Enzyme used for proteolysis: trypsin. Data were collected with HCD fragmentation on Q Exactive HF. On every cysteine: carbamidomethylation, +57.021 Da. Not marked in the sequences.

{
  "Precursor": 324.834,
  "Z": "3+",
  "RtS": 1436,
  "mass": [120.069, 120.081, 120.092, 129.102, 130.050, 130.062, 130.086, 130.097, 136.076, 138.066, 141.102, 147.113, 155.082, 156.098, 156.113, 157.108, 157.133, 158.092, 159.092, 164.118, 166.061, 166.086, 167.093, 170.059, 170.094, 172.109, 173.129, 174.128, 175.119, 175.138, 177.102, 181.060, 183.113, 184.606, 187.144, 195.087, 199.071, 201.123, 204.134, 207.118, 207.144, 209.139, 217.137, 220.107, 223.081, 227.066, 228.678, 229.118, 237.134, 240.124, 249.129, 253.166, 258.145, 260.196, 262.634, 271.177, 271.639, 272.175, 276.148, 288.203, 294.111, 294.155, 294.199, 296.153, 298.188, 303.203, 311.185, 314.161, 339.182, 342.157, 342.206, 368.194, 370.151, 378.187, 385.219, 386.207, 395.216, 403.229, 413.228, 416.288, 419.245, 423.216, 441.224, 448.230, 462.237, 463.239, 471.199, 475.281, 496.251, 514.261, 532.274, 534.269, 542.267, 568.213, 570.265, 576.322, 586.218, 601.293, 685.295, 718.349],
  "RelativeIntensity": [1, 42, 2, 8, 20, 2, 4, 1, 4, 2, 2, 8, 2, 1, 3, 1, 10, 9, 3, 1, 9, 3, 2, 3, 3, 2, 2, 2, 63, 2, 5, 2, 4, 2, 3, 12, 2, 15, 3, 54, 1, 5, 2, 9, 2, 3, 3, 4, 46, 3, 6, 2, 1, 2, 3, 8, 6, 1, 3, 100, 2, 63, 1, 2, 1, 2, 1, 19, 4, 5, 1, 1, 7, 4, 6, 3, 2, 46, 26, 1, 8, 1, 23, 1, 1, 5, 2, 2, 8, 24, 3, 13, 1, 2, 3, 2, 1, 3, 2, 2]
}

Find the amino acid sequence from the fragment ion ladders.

Precursor neutral mass is 971.480 Da (m/z 324.834, charge state 3+).

Take water plus a proton (19.018) as the start and read the y series from the C-terminus:
y1 175.119: +156.101 = R
y2 288.203: +113.084 = L/I
y3 403.229: +115.026 = D
y4 532.274: +129.045 = E
Last y ion to whole peptide (MH+): 440.21 = a gap that this step does not resolve

Stepping through the b ions from the N-terminus, beginning from a proton (1.007):
b2 237.134: +236.127 = possibly H + V (order not shown)
b3 294.155: +57.021 = G
b4 441.224: +147.069 = F
b5 570.265: +129.041 = E
b6 685.295: +115.030 = D
The whole peptide (MH+ - H2O) lies 269.18 above the last b ion, matching possibly L/I + R (order not shown)

Putting the steps together: [236.127]GFEDLR. This is not a full sequence. I and L are not distinguished.

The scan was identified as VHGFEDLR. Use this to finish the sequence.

236.127: VH, 236.127 by calculation
Calculated mass 971.482 Da; observed 971.480 Da.

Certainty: 99%
Annotated peaks: 175.119 = y1; 288.203 = y2; 403.229 = y3; 532.274 = y4; 237.134 = b2; 294.155 = b3; 441.224 = b4; 570.265 = b5; 685.295 = b6; 157.108 = y1-H2O; 158.092 = y1-NH3; 271.177 = y2-NH3; 385.219 = y3-H2O; 386.207 = y3-NH3; 514.261 = y4-H2O; 718.349 = y6-H2O; 276.148 = b3-H2O; 423.216 = b4-H2O; 209.139 = a2; 413.228 = a4; 542.267 = a5; 167.093 = int. HG-CO; 195.087 = int. HG; 201.123 = int. DL-CO; 229.118 = int. DL; 342.157 = int. HGF; 471.199 = int. HGFE; 120.081 = immonium F